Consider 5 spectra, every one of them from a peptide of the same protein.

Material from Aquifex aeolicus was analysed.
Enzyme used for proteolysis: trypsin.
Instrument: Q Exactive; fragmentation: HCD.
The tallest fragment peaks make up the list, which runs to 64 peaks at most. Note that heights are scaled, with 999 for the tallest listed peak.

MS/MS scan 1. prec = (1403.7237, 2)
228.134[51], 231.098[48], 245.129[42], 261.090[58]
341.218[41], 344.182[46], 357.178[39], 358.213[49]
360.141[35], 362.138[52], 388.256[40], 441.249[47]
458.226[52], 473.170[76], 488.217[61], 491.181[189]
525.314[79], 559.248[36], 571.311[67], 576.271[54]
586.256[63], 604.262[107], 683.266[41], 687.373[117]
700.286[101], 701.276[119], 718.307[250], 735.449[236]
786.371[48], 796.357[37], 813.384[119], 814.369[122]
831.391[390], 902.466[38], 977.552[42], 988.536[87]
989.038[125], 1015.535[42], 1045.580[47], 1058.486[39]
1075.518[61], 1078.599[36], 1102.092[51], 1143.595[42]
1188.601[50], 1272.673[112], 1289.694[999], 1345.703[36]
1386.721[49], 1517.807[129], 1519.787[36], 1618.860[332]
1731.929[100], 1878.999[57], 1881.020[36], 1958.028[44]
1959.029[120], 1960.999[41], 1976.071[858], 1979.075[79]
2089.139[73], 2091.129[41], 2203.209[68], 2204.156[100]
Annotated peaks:
internal IN 228.134
internal ET 231.098
internal PF 245.129
b_2 261.090
internal INL 341.218
internal TEI 344.182
internal EIN 357.178
internal LPF 358.213
internal ETE 360.141
b_3 362.138
y_3 388.256
internal TEIN 458.226
b_4-H2O 473.170
b_4 491.181
y_4 525.314
a_5 576.271
b_5-H2O 586.256
b_5 604.262
internal PFITID 687.373
b_6-NH3 701.276
b_6 718.307
y_6 735.449
b_7-H2O 813.384
b_7-NH3 814.369
b_7 831.391
y_8 977.552
y_17++ 988.536
y_17++ isotope 989.038
b_9-NH3 1058.486
b_9 1075.518
y_9 1078.599
y_19++ 1102.092
b_10 1188.601
y_11-NH3 1272.673
y_11 1289.694
y_12-H2O 1386.721
y_13 1517.807
y_14 1618.860
y_15 1731.929
y_16 1878.999
y_17-H2O 1958.028
y_17-NH3 1959.029
y_17 1976.071
y_18 2089.139
y_19 2203.209
Rank 1: METEINLPFITIDPNTNQPLHLQK (prob. 99%)

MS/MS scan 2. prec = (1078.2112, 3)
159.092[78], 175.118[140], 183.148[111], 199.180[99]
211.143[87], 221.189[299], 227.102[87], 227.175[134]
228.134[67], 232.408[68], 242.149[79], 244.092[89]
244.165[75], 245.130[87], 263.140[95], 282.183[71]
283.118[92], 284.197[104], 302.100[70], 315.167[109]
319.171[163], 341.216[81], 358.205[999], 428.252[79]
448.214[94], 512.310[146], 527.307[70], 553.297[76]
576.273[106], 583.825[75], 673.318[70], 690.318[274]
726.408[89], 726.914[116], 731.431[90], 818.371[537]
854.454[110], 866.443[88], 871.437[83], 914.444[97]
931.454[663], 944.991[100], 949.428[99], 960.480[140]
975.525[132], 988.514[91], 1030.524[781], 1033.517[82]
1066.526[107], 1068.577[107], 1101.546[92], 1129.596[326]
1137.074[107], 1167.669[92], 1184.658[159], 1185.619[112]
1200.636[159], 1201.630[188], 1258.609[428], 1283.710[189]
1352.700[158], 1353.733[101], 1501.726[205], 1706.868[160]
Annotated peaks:
y_1 175.118
a_2 199.180
b_2 227.175
internal IQ 242.149
b_3 284.197
internal GDE 302.100
y_3 319.171
internal VIQ 341.216
y_4 448.214
b_5 512.310
y_5 576.273
y_6 690.318
y_7 818.371
y_8-NH3 914.444
y_8 931.454
y_9 1030.524
y_10 1129.596
b_12 1184.658
y_11 1200.636
y_11 isotope 1201.630
b_13 1283.710
b_14-NH3 1353.733
y_14 1501.726
Rank 1: IIGIDLGTTNSVVSVMMGDEAVVIQNQEGSR (prob. 99%)

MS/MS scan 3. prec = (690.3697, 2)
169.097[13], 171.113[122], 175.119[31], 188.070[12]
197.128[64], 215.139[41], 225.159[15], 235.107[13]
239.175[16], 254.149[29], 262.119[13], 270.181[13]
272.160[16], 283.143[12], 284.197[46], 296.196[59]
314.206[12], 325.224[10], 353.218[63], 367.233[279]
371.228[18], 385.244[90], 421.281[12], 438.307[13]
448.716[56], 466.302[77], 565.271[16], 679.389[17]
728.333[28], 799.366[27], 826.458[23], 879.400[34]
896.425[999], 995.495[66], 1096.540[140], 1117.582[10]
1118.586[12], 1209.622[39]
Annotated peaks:
internal PA 169.097
b_2 171.113
y_1 175.119
internal VP 197.128
internal IT 215.139
internal AY 235.107
internal FN 262.119
b_3 284.197
internal VIT-H2O 296.196
internal VIT 314.206
b_4-H2O 367.233
b_4 385.244
y_7++ 448.716
b_5-H2O 466.302
y_4 565.271
y_5 728.333
y_6 799.366
y_7-NH3 879.400
y_7 896.425
y_8 995.495
y_9 1096.540
y_10 1209.622
Rank 1: AVITVPAYFNER (prob. 99%)

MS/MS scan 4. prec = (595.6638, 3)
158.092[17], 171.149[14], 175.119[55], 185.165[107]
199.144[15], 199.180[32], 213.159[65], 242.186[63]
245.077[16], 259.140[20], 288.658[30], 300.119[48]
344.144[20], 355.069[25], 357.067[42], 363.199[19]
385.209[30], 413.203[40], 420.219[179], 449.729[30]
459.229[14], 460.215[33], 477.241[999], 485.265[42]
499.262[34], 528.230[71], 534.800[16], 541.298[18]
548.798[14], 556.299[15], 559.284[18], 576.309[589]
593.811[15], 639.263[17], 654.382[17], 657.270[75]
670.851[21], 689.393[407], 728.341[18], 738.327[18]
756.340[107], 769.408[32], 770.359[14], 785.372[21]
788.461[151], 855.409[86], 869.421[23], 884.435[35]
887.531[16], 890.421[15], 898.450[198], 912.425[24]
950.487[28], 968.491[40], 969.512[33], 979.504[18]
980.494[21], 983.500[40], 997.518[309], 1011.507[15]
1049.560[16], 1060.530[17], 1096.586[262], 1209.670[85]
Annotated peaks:
y_1-NH3 158.092
internal VV-CO 171.149
y_1 175.119
internal VL-CO 185.165
internal VV 199.144
internal VL 213.159
b_2 242.186
internal DE 245.077
y_2-NH3 259.140
y_6++ 288.658
internal PSD 300.119
internal DID 344.144
y_3 363.199
b_7++ 385.209
internal PSDI 413.203
y_4 420.219
b_8++ 449.729
y_5-H2O 459.229
y_5-NH3 460.215
y_5 477.241
b_9++ 499.262
internal PSDID 528.230
b_5 541.298
b_10++ 548.798
y_6-NH3 559.284
y_6 576.309
b_6 654.382
internal PSDIDE 657.270
y_7 689.393
b_7 769.408
y_8 788.461
y_9 887.531
b_8 898.450
b_9-H2O 979.504
b_9-NH3 980.494
b_9 997.518
b_10 1096.586
b_11 1209.670
Rank 1: LKPSDIDEVVLVGGSTR (prob. 99%)

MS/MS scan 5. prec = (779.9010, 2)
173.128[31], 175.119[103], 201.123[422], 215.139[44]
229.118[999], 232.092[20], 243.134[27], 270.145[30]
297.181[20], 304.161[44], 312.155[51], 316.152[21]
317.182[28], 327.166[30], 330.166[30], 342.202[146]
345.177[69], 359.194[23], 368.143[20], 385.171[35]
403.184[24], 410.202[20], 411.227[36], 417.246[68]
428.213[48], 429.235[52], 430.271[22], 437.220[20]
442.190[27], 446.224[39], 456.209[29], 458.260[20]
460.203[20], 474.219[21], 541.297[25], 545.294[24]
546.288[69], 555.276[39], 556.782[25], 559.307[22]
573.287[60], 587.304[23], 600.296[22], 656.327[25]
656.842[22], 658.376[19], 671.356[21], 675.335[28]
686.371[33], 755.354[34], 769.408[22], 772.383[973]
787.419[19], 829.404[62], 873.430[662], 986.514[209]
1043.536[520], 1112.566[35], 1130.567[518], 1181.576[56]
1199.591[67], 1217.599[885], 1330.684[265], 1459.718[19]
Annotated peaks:
y_1 175.119
a_2 201.123
internal LT 215.139
b_2 229.118
internal SSG 232.092
internal EI 243.134
y_2 304.161
internal EIS-H2O 312.155
internal EIS 330.166
b_3 342.202
internal ISSG 345.177
internal SGLT 359.194
b_4-H2O 411.227
y_3 417.246
y_7-H2O++ 428.213
b_4 429.235
y_7++ 437.220
a_6 545.294
y_4 546.288
b_6-H2O 555.276
y_10-H2O++ 556.782
b_6 573.287
y_11-H2O++ 600.296
y_12-H2O++ 656.842
a_7 658.376
y_5 675.335
b_7 686.371
y_6-NH3 755.354
b_8-H2O 769.408
y_6 772.383
b_8 787.419
y_7 873.430
y_8 986.514
y_9 1043.536
y_10-H2O 1112.566
y_10 1130.567
y_11-H2O 1199.591
y_11 1217.599
y_12 1330.684
y_13 1459.718
Rank 1: VEISSGLTPEEIER (prob. 99%)

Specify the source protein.
Chaperone protein DnaK (dnaK, O67118).

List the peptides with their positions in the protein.
IIGIDLGTTNSVVSVMMGDEAVVIQNQEGSR (8-38), AVITVPAYFNER (142-153), METEINLPFITIDPNTNQPLHLQK (276-299), LKPSDIDEVVLVGGSTR (330-346), VEISSGLTPEEIER (502-515).

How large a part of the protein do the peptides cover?
The coverage comes to 98 of 632 residues, or 16%.